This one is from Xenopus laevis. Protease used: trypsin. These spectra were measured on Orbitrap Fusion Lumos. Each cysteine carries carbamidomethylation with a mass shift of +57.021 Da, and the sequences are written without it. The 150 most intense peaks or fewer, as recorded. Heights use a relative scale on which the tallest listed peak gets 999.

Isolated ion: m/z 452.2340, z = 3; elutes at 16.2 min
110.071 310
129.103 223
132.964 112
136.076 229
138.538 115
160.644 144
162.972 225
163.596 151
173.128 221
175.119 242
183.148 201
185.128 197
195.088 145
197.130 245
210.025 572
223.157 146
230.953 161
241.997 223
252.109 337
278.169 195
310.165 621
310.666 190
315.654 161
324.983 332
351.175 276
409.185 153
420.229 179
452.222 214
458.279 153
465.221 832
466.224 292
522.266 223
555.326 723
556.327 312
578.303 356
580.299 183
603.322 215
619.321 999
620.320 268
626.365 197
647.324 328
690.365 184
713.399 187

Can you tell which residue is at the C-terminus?
R = arginine.

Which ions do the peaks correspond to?
- y1 +R, 175.119
- y3 +M[Oxidation]S, 409.185
- y4 +I, 522.266
- y5 +P, 619.321
- y5(2+), 310.165
- y6 +A, 690.365
- b2 +HN, 252.109
- b3 +V, 351.175
- b4 +N, 465.221
- b5 +L, 578.303
- y5-64, 555.326
- y6-64, 626.365
- b6-18, 647.324
- immonium H, 110.071
- y5(2+) M+1, 310.666
- b4 M+1, 466.224
- y5-64 M+1, 556.327
- y5 M+1, 620.320

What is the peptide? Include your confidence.
HNVNLSAPIM[Oxidation]SR
P(correct): 99%

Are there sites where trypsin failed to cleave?
No.

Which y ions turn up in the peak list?
y1, y3, y4, y5 and y6.

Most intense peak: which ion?
m/z 619.321 corresponds to y5, i.e. the last 5 residues (PIMSR), charge 1+.